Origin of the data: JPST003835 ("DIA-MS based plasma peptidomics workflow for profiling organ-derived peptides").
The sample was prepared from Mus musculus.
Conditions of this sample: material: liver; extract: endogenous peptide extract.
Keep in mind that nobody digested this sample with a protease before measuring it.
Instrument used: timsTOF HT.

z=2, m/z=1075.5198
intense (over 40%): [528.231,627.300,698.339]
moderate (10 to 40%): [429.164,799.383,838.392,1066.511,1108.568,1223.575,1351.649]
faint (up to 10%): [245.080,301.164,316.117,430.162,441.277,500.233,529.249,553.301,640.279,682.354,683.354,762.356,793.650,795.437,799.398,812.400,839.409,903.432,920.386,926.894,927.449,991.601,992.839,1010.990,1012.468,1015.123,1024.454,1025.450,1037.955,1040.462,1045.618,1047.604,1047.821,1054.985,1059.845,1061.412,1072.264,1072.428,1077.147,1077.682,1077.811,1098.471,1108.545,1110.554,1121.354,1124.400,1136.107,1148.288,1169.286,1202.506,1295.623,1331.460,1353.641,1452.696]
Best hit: (ac)-AAEDVVATGADPSELEGGGLLH, probable
PTMs: acetylation on the N-terminus
Theoretical neutral mass: 2149.0175 Da
Mass error: +3.5 ppm
Matched intensity: 64%
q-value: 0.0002
Measured neutral mass: 2149.025 Da
Explained peaks: 316.117 -> internal AED | 429.164 -> b4 | 500.233 -> a5 | 528.231 -> b5 | 627.300 -> b6 | 682.354 -> y7 | 698.339 -> b7 | 795.437 -> y8 | 799.383 -> b8 | 838.392 -> b9-H2O | 927.449 -> b10 | 1024.454 -> b11-H2O | 1025.450 -> b11-H2O isotope | 1066.511 -> precursor-H2O 2+ | 1108.568 -> y11 | 1351.649 -> y14 | 1452.696 -> y15